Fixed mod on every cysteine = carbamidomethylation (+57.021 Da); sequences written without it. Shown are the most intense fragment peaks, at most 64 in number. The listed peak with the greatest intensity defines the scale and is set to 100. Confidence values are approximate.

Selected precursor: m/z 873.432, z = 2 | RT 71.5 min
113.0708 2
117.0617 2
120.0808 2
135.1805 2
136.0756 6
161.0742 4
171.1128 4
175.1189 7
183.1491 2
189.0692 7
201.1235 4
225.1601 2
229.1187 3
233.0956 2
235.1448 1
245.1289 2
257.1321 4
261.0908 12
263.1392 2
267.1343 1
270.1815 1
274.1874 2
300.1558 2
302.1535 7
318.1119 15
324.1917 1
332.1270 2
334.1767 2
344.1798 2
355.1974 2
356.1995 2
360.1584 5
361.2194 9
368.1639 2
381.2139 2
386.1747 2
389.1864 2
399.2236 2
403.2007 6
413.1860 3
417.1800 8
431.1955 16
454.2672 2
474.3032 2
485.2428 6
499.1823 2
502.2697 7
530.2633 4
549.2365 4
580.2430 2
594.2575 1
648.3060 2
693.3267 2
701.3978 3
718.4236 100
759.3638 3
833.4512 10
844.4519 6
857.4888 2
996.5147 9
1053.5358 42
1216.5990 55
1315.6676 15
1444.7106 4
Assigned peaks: y6 at 718.42 | y10 at 1216.60 | y9 at 1053.54 | b4 at 431.20 | int. GME at 318.11 | y11 at 1315.67 | int. ME at 261.09 | y7 at 833.45 | y8 at 996.51 | y3 at 361.22 | int. GMEV at 417.18 | b3 at 302.15 | y1 at 175.12 | a5 at 502.27 | int. GM at 189.07 | a4 at 403.20 | Y immonium at 136.08 | int. MEV at 360.16 | b5 at 530.26 | y12 at 1444.71 | b2 at 171.11 | int. IS at 201.12 | int. GM-CO at 161.07 | int. EV at 229.12 | y6-NH3 at 701.40 | b4-H2O at 413.19 | y4 at 474.30 | int. VY at 263.14 | F immonium at 120.08 | y2 at 274.19 | int. ME-CO at 233.10 | b6 at 693.33 | int. YGYD at 499.18 | int. PF at 245.13 | int. VY-CO at 235.14
First choice: LGMEVYGYDPFISVR
Assignment confidence: secure
Alternatives: none close
Modifications: none | Intensity explained: 85% | Bonds covered: 12 of 14 | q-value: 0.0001 | Taxon: Dehalobacter restrictus | Measured neutral mass: 1744.849 Da

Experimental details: The biological material was derived from Dehalobacter restrictus. Proteins were subjected to digestion with trypsin. How were the spectra acquired? On Orbitrap Exploris 480, using HCD.